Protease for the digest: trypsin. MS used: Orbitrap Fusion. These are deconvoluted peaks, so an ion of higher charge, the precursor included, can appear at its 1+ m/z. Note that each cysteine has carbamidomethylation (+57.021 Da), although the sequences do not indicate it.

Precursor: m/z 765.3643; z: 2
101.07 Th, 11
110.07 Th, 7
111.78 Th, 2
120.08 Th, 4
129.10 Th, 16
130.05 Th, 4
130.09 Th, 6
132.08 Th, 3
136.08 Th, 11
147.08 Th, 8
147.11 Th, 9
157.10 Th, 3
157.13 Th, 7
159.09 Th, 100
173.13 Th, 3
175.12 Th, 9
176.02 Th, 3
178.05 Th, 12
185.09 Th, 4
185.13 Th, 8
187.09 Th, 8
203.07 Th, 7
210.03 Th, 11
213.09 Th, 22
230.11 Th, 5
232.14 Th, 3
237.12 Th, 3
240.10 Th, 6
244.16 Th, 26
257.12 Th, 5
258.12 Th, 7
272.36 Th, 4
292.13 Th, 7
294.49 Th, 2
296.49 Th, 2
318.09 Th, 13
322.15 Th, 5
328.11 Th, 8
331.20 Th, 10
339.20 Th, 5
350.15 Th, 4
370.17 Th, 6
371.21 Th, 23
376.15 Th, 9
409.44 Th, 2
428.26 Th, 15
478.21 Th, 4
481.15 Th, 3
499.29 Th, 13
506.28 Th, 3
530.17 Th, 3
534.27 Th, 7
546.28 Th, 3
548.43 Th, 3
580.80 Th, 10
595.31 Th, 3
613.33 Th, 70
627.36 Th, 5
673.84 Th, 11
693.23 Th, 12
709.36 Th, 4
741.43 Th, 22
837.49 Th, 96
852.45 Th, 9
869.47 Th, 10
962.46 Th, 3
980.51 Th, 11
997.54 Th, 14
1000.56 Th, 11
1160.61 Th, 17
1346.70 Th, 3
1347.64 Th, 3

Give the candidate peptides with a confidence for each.
SDDPDYPLQAPVGR
Chance of being right: 99%

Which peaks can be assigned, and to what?
y_8 (837.49), y_4 (428.26), b_3 (318.09), y_5 (499.29), b_6 (693.23), y_9 (1000.56), imm(Q) (101.07), imm(Y) (136.08), internal PDY (376.15), y_1 (175.12), internal DDP (328.11), b_2 (203.07), y_6 (627.36), internal PLQ (339.20), y_2 (232.14), b_5 (530.17)

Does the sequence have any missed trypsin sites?
It has none.

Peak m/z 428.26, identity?
m/z 428.26 is y_4: the last 4 residues (PVGR), charge 1+.

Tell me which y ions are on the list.
y1, y2, y4, y5, y6, y8 and y9.

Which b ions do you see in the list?
b2, b3, b5 and b6.